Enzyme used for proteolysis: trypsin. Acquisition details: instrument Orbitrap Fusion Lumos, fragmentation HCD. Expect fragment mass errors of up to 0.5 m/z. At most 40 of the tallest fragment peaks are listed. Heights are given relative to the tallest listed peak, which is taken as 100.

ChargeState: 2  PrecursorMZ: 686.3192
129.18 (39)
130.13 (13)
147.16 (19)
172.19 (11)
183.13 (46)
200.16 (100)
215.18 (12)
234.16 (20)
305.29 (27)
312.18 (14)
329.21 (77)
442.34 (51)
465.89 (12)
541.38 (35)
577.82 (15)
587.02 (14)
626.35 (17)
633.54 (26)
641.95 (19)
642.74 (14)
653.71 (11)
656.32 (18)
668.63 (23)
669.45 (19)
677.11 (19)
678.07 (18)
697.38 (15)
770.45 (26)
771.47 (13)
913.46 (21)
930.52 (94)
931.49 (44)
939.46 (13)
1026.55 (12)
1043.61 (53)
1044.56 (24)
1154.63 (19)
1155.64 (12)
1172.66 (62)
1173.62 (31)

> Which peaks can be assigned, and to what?
y1+ +K at 147.16; y2+ +S at 234.16; y3+ +A at 305.29; y5+ +VH at 541.38; y6+ +D at 656.32; y7+ +N at 770.45; y8+ +C(cam) at 930.52; y8++ at 465.89; y9+ +I at 1043.61; y10+ +E at 1172.66; y10++ at 587.02; b2+ +AQ at 200.16; b3+ +E at 329.21; y1-H2O+ at 129.18; y9-NH3+ at 1026.55; y10-H2O+ at 1154.63; y10-H2O++ at 577.82; y11-H2O++ at 641.95; b2-NH3+ at 183.13; b3-NH3+ at 312.18; a2+ at 172.19; y4+ or b4+ at 442.34; b8-NH3+ or y8-NH3+ at 913.46; y7+ M+1 at 771.47; y8+ M+1 at 931.49; y9+ M+1 at 1044.56; y10+ M+1 at 1173.62

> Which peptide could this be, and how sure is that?
AQEIC(cam)NDVHASK, 99%

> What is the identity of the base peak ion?
The peak at m/z 200.16 is assigned to b2+, which represents the first 2 residues (AQ), charge 1+.

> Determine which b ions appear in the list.
b2 and b3.

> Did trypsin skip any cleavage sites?
None were missed.